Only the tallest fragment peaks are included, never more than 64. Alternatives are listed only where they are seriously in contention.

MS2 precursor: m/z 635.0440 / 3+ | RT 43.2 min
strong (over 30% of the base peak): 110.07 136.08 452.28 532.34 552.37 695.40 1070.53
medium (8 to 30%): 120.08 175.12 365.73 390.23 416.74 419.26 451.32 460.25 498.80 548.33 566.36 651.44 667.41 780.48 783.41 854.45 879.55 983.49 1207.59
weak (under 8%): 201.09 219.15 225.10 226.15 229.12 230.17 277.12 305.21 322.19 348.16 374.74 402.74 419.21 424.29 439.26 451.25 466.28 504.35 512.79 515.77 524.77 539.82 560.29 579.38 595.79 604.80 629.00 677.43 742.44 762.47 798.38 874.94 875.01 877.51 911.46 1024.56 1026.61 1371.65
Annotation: 451.32 = y1 +K[TMTpro], 552.37 = y2 +T, 651.44 = y3 +V, 780.48 = y4 +E, 879.55 = y5 +V, 1026.61 = y6 +F, 677.43 = b3 +FPK[TMTpro], 374.74 = b4^2 +A, 877.51 = b5 +E, 439.26 = b5^2, 512.79 = b6^2 +F, 762.47 = y4-H2O, 365.73 = b4-H2O^2, 348.16 = internal AEF, 120.08 = immonium F, 305.21 = intact tag
Ranked matches:
  FPK[TMTpro]AEFVEVTK[TMTpro] | very high
Elemental formula: C78[13C]14H145N15[15N]4O23
Theoretical neutral mass: 1902.1112 Da
Precursor mass error: -0.5 ppm
Share of listed intensity explained: 25%
Taxon: Bos taurus
Order not shown by the fragments: F1-K3

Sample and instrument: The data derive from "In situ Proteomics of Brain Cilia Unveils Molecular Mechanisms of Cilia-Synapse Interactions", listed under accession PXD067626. The sample material stems from Mus musculus. Sample conditions: extract: streptavidin-enriched biotinylated proteins; fraction: fraction 6. Cleavage enzyme: trypsin. The fragmentation method was HCD.